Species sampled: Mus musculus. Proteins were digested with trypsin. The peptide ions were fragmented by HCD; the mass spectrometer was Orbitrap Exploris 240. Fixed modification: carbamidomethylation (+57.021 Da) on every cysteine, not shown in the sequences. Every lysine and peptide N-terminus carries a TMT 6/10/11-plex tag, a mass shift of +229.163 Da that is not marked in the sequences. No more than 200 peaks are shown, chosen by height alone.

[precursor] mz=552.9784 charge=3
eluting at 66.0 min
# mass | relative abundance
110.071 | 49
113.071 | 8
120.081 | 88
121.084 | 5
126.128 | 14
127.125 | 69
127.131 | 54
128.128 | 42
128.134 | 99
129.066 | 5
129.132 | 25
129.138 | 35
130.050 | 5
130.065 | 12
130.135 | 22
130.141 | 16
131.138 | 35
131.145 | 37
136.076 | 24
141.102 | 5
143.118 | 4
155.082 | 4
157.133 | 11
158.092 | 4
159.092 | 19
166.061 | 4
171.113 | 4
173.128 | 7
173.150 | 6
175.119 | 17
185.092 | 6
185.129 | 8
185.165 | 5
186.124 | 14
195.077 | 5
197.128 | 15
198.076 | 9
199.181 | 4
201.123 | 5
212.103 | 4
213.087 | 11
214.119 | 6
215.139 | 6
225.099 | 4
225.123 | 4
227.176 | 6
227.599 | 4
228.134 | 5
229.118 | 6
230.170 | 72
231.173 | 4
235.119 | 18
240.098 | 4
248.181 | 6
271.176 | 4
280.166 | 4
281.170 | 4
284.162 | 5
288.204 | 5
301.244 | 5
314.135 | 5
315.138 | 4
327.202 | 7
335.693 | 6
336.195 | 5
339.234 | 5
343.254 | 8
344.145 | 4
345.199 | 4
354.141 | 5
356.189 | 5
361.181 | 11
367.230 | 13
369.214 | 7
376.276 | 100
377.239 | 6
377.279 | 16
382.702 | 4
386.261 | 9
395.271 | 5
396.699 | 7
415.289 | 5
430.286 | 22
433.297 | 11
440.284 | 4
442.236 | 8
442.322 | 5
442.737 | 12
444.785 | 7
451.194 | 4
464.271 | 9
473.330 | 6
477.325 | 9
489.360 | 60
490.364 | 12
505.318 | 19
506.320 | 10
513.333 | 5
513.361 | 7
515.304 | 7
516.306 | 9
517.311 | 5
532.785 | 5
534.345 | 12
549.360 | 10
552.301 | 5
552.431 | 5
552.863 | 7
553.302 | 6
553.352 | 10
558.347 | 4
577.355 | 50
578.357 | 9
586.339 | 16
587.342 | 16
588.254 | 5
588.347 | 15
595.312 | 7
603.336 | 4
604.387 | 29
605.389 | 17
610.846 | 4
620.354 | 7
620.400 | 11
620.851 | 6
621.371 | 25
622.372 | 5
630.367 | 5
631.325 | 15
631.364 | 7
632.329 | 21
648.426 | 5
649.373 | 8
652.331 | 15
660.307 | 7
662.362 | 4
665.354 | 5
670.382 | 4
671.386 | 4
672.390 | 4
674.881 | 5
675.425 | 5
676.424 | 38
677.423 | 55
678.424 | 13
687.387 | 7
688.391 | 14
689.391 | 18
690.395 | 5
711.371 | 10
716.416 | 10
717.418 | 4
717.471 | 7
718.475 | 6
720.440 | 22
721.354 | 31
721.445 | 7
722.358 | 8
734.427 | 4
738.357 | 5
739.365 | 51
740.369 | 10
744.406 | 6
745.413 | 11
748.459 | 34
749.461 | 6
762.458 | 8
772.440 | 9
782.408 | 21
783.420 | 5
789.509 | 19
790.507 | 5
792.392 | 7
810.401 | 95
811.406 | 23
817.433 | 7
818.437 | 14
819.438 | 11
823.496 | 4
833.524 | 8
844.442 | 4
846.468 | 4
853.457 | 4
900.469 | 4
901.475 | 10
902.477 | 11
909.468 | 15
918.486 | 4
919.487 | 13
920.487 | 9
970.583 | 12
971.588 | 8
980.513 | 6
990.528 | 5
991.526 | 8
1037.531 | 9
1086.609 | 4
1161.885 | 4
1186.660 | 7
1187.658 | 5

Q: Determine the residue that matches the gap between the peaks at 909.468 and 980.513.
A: A gap of 71.045 fits alanine (A), residue mass 71.037.

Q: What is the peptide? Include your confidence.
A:
1) FSMGSAVAGMLK, 0.99

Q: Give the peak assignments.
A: immonium F 120.081 | immonium F isotope 121.084 | reporter ion 126.128 | reporter ion 127.125 | reporter ion 127.131 | reporter ion 128.128 | reporter ion 128.134 | reporter ion 129.132 | reporter ion 129.138 | reporter ion 130.135 | reporter ion 130.141 | reporter ion 131.138 | reporter ion 131.145 | int(VAG) 228.134 | whole tag 230.170 | whole tag isotope 231.173 | y1+ 376.276 | b1+ 377.239 | y1+ isotope 377.279 | b2+ 464.271 | y2+ 489.360 | y2+ isotope 490.364 | b3+ 595.312 | y3+ 620.400 | b4+ 652.331 | y4+ 677.423 | y4+ isotope 678.424 | a5+ 711.371 | b5-H2O+ 721.354 | b5-H2O+ isotope 722.358 | b5+ 739.365 | b5+ isotope 740.369 | y5+ 748.459 | y5+ isotope 749.461 | a6+ 782.408 | b6-H2O+ 792.392 | b6+ 810.401 | b6+ isotope 811.406 | b7+ 909.468 | b8+ 980.513 | b9+ 1037.531

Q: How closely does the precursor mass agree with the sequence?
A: A theoretical m/z of 552.9788 puts the error at -0.7 ppm.

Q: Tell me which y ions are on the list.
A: y1, y2, y3, y4 and y5.